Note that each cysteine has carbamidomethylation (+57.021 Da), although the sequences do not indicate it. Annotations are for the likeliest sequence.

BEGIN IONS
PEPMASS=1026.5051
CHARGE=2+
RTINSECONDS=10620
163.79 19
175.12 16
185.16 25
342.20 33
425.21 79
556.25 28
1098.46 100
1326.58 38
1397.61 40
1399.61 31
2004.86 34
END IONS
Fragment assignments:
  175.12 y1 +R
  425.21 y3 +SY
  556.25 y4 +M
  1098.46 y9
  1326.58 y11 +DL
  1397.61 y12 +A
  342.20 b3 +VIE
  185.16 a2
Plausible peptides: {"VIELSLADLNNNEAMSYR": 0.90}
Mods: none
Elemental formula: C87H142N24O31S
Precursor mass error: -1.8 ppm
Share of listed intensity explained: 81%
Protein: Small ribosomal subunit protein eS1 (RS3A, B8CET5)
Protein positions: 65-82
Neutral mass: 2050.996 Da
Stretches of unproven order: V1-E3, L4-L6, D8-L9, N10-A14, S16-Y17

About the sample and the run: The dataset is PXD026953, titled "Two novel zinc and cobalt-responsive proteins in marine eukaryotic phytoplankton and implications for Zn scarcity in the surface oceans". The sample: organism: Thalassiosira pseudonana; strain: CCMP1335; material: whole cells; treatment: zinc added (no cobalt); time: log phase; medium: EDTA-buffered trace metal seawater medium. Digestion enzyme: trypsin. Spectra were acquired on Q Exactive.